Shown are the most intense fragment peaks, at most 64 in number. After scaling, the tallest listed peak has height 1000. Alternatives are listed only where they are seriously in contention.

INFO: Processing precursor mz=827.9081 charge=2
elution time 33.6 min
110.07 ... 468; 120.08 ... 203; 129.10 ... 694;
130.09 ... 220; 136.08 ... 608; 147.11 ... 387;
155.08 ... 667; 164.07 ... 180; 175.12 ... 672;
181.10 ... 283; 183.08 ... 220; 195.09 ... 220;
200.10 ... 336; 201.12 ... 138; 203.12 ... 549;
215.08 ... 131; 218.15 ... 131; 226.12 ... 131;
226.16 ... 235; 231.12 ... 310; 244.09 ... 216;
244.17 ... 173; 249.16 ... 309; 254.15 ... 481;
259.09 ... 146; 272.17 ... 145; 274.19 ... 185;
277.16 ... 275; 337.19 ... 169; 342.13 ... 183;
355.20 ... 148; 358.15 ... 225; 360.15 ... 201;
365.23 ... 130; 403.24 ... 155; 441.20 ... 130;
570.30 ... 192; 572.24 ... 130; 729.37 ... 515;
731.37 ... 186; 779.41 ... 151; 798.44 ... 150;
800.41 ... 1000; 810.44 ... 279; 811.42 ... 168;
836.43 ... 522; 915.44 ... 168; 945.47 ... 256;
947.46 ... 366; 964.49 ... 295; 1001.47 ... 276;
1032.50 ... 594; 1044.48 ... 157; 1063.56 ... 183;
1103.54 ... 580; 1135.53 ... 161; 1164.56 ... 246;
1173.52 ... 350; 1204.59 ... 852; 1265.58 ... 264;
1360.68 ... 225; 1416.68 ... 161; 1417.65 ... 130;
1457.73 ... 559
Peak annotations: y1 at 175.12, immonium Y at 136.08, a2 at 249.16, y9 at 1001.47, b2 at 277.16, y11 at 1265.58, b10-18 at 1164.56, y5 at 570.30, y2 at 272.17
Assignment: YLITYSSQEPSNPR [probable]
Modified residues: none
Explained intensity: 16%
Bond coverage: 6 of 13
Precursor neutral mass: 1653.802 Da

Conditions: Proteins were digested with trypsin. The fragmentation method was HCD.